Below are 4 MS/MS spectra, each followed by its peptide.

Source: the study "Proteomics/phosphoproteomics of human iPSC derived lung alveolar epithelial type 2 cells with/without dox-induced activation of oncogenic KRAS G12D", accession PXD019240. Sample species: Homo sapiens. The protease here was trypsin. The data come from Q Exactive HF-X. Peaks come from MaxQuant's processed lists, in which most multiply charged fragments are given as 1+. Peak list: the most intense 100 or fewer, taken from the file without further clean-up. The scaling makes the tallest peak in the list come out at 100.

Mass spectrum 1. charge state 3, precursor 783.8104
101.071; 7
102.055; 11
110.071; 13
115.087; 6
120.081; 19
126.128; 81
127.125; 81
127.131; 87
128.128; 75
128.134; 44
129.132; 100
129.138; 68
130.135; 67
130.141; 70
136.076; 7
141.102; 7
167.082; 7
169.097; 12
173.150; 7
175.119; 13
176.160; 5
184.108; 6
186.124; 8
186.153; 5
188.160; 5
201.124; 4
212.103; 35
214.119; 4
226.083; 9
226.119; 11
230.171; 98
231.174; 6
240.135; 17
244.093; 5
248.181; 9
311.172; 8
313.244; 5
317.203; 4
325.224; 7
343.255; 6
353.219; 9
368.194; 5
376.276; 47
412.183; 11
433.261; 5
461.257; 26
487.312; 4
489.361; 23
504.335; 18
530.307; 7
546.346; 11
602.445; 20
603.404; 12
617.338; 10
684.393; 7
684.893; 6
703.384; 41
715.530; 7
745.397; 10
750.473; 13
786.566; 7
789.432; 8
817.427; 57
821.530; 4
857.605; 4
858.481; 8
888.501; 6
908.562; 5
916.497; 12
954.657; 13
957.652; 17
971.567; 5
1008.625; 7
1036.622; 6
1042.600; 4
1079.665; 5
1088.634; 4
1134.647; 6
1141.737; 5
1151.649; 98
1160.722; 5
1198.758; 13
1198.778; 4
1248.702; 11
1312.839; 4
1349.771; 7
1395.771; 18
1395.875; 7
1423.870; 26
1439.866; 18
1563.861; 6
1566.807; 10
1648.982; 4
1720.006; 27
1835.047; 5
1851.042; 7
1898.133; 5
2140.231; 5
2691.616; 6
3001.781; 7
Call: [TMT6plex]-YK[TMT6plex]ASQDPFPAAIILK[TMT6plex]
Probability: 99%
Mods: a TMT 6/10/11-plex tag on the N-terminus, a TMT 6/10/11-plex tag on K2 and a TMT 6/10/11-plex tag on K15
Matched intensity: 62%
Measured neutral mass: 2348.409 Da
Explained peaks: reporter ion (129.132), b6 (1151.649), intact tag (230.171), reporter ion (127.131), reporter ion (127.125), reporter ion (126.128), reporter ion (128.128), reporter ion (130.141), reporter ion (129.138), reporter ion (130.135), y1 (376.276), reporter ion (128.134), y2 (489.361), y3 (602.445), F immonium (120.081), b8 (1395.771), PAA internal (240.135), y7 (954.657), b7 (1248.702), PAAI internal (353.219), y4 (715.530), Y immonium (136.076), y5 (786.566), a5 (1008.625), Q immonium (101.071), b5 (1036.622), b10 (1563.861), intact tag iso1 (231.174), b4 (908.562), y6 (857.605), y9 (1198.778), b3 (821.530)

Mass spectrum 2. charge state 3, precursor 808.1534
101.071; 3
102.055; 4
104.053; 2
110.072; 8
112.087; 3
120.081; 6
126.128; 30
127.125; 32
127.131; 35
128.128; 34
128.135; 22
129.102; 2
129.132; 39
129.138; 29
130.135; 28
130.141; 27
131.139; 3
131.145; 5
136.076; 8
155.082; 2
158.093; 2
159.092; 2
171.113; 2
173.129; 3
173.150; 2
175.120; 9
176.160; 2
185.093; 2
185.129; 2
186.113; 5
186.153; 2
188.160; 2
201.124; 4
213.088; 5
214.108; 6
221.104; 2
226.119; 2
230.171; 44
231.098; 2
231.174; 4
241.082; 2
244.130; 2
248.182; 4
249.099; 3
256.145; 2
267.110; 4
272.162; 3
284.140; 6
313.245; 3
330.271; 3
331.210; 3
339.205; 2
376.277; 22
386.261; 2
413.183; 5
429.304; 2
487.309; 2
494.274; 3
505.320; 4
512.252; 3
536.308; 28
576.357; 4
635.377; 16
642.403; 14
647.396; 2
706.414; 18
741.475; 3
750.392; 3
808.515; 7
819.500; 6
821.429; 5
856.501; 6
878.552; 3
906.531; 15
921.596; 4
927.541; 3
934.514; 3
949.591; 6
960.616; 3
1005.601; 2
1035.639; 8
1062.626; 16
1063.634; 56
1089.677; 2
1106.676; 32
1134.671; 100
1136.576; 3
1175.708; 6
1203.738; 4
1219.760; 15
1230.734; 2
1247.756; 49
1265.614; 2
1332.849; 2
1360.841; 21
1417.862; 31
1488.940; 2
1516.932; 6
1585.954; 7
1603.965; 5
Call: [TMT6plex]-SK[TMT6plex]FGANAILGVSLAVC[Carbamidomethyl]K[TMT6plex]
Probability: 99%
Mods: a TMT 6/10/11-plex tag on the N-terminus, a TMT 6/10/11-plex tag on K2, carbamidomethylation on C16 and a TMT 6/10/11-plex tag on K17
Matched intensity: 82%
Measured neutral mass: 2421.438 Da
Explained peaks: b7 (1134.671), b6 (1063.634), b8 (1247.756), intact tag (230.171), reporter ion (129.132), reporter ion (127.131), reporter ion (128.128), reporter ion (127.125), a7 (1106.676), b10 (1417.862), reporter ion (126.128), reporter ion (129.138), y2 (536.308), reporter ion (130.135), reporter ion (130.141), y1 (376.277), reporter ion (128.135), b9 (1360.841), y4 (706.414), y8 (1062.626), y3 (635.377), a8 (1219.760), y6 (906.531), a6 (1035.639), b12-H2O (1585.954), y9 (1175.708), y5 (819.500), b5 (949.591), F immonium (120.081), b11 (1516.932), b12 (1603.965), reporter ion (131.145), a5 (921.596), intact tag iso1 (231.174), SL internal (201.124), reporter ion (131.139), SLA internal (272.162), b4 (878.552), SL-CO internal (173.129), y7 (1005.601), a11 (1488.940), AI internal (185.129), GVS-H2O internal (226.119), b8-NH3 (1230.734), LG internal (171.113), a9 (1332.849), GVS internal (244.130)

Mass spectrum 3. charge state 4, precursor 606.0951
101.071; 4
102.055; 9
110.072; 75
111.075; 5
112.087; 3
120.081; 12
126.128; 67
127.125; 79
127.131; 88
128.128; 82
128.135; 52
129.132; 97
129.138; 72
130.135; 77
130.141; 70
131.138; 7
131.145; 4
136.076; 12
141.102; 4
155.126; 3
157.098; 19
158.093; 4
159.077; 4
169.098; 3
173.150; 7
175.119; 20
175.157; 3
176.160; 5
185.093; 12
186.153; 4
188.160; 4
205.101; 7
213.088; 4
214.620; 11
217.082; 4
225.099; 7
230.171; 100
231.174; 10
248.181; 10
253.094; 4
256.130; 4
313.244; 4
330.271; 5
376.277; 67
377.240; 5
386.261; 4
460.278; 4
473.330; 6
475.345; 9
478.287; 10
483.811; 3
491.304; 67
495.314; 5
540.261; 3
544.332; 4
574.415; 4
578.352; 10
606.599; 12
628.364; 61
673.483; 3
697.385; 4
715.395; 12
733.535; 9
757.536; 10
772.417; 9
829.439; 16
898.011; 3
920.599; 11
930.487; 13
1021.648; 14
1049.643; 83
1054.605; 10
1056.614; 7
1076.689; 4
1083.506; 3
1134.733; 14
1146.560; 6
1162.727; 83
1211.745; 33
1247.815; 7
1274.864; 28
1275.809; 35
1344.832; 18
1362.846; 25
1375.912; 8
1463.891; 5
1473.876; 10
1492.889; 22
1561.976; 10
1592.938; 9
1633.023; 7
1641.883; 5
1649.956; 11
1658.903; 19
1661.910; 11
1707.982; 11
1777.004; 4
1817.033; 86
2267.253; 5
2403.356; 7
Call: [TMT6plex]-GLK[TMT6plex]YELISETGGSHDK[TMT6plex]
Probability: 99%
Mods: a TMT 6/10/11-plex tag on the N-terminus, a TMT 6/10/11-plex tag on K3 and a TMT 6/10/11-plex tag on K16
Matched intensity: 74%
Measured neutral mass: 2420.351 Da
Explained peaks: intact tag (230.171), reporter ion (129.132), reporter ion (127.131), b6 (1162.727), b5 (1049.643), reporter ion (128.128), reporter ion (127.125), reporter ion (130.135), H immonium (110.072), reporter ion (129.138), reporter ion (130.141), reporter ion (126.128), y2 (491.304), y1 (376.277), y3 (628.364), reporter ion (128.135), b7 (1275.809), b8 (1362.846), b8-H2O (1344.832), y6 (829.439), a6 (1134.733), a5 (1021.648), y7 (930.487), Y immonium (136.076), y4 (715.395), b4 (920.599), b11 (1649.956), intact tag iso1 (231.174), b3 (757.536), b9-H2O (1473.876), E immonium (102.055), b10 (1592.938), y5 (772.417), SH internal (225.099), a7 (1247.815), reporter ion (131.138), y9 (1146.560), H immonium iso1 (111.075), y4-H2O (697.385), reporter ion (131.145), TG internal (159.077), HD internal (253.094), SE internal (217.082)

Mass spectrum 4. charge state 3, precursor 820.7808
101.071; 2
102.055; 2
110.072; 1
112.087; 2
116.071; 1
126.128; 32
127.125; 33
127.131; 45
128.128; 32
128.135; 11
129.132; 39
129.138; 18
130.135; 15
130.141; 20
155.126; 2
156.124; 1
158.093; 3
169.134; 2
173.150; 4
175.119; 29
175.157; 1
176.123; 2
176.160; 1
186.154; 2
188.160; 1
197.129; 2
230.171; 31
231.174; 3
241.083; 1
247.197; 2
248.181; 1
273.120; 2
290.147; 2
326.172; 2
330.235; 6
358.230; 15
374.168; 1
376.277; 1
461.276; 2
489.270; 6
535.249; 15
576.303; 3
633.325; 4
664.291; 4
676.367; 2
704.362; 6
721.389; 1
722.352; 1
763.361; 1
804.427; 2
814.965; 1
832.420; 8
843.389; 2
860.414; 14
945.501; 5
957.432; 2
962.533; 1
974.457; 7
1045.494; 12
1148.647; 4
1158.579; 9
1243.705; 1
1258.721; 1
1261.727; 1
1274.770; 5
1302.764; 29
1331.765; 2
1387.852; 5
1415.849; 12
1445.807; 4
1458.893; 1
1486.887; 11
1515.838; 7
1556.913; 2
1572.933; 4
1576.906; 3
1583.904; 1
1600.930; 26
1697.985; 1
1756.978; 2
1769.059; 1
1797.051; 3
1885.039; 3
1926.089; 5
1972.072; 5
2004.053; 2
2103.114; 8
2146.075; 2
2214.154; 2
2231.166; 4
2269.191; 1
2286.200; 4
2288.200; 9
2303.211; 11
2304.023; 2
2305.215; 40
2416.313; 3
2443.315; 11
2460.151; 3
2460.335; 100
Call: [TMT6plex]-QMSGAQIK[TMT6plex]IANPVEGSTDR
Probability: 99%
Mods: a TMT 6/10/11-plex tag on the N-terminus and a TMT 6/10/11-plex tag on K8
Matched intensity: 83%
Measured neutral mass: 2459.321 Da
Explained peaks: p (2460.335), reporter ion (127.131), reporter ion (129.132), reporter ion (127.125), reporter ion (128.128), reporter ion (126.128), intact tag (230.171), b8 (1302.764), y1 (175.119), b11 (1600.930), reporter ion (130.141), reporter ion (129.138), reporter ion (130.135), b1 (358.230), y5 (535.249), y8 (860.414), y10 (1045.494), b9 (1415.849), reporter ion (128.135), b10 (1486.887), y11 (1158.579), b6 (832.420), y18 (2103.114), y12 (1515.838), y9 (974.457), a1 (330.235), b5 (704.362), b2 (489.270), a9 (1387.852), a8 (1274.770), b14 (1926.089), b7 (945.501), y17 (1972.072), b4 (633.325), a11 (1572.933), y6 (664.291), b3 (576.303), b13 (1797.051), intact tag iso1 (231.174), y16 (1885.039), y1-NH3 (158.093), y1 iso1 (176.123), y2-NH3 (273.120), R-NH3 immonium (112.087), E immonium (102.055), PV-CO internal (169.134), a5 (676.367), y9-NH3 (957.432), a2 (461.276), y14 (1756.978), a6 (804.427), PVE internal (326.172), Q immonium (101.071), y8-NH3 (843.389), y2 (290.147), PV internal (197.129), b18-NH3 (2269.191), a13 (1769.059), y3-NH3 (374.168), b12 (1697.985), a10 (1458.893), y7 (763.361), b11-NH3 (1583.904), y13 2+ (814.965)